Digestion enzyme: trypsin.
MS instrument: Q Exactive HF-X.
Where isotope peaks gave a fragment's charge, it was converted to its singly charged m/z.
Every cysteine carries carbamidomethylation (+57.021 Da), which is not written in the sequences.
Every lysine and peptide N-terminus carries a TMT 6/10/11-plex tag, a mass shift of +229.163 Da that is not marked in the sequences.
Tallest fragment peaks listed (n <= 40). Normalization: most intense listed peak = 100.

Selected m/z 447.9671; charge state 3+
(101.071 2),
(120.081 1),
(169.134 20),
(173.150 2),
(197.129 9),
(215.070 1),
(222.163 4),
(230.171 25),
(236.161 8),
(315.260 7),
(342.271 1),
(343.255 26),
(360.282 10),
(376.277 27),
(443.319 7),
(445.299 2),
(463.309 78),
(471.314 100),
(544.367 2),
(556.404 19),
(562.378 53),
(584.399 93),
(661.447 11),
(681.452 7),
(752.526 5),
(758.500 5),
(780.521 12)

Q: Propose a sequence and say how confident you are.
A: IQLPVVSK
Chance of being right: 0.99

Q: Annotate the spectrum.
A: 471.314 [b2], 584.399 [b3], 463.309 [y2], 562.378 [y3], 376.277 [y1], 343.255 [b1], 230.171 [intact tag], 169.134 [internal PV-CO], 556.404 [a3], 780.521 [b5], 661.447 [y4], 197.129 [internal PV], 315.260 [a1], 443.319 [a2], 681.452 [b4], 752.526 [a5], 758.500 [y5], 544.367 [y3-H2O], 101.071 [immonium Q], 445.299 [y2-H2O]

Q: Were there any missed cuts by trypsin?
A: There are none.